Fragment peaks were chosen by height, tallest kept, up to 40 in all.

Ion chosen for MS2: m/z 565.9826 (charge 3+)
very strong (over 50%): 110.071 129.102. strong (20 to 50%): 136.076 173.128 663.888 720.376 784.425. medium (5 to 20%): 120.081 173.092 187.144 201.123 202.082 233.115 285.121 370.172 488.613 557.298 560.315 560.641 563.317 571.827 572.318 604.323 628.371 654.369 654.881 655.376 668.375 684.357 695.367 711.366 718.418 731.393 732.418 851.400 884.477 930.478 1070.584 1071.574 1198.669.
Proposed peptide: KKANIRNMSVIAHVD (90%)
Elemental formula: C72H126N24O21S
Calculated monoisotopic mass: 1694.9250 Da
Precursor mass error: +0.6 ppm
Cleavages seen: 6 of 14
Source protein: Elongation factor 2 (EEF2, P13639)
Location: 15-29
Peak assignments:
110.071	Imm-H
129.102	b2^2+
663.888	b12^2+
720.376	y13^2+
784.425	y14^2+
628.371	b11^2+
571.827	b10^2+
655.376	b12-NH3^2+
370.172	y3
732.418	b13^2+
233.115	y2
563.317	b10-NH3^2+
711.366	y13-H2O^2+
654.881	b12-H2O^2+

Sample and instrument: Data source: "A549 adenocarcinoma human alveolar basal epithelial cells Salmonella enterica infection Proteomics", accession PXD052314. The study covers Escherichia coli and Homo sapiens. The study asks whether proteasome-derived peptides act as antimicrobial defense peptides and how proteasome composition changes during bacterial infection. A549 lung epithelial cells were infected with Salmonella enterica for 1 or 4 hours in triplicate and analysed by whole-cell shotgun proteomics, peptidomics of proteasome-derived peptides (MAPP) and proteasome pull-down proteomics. Sample details: strain: A549; material: cells. Undigested sample; no protease applied. Data were collected with HCD fragmentation on Orbitrap Exploris 480.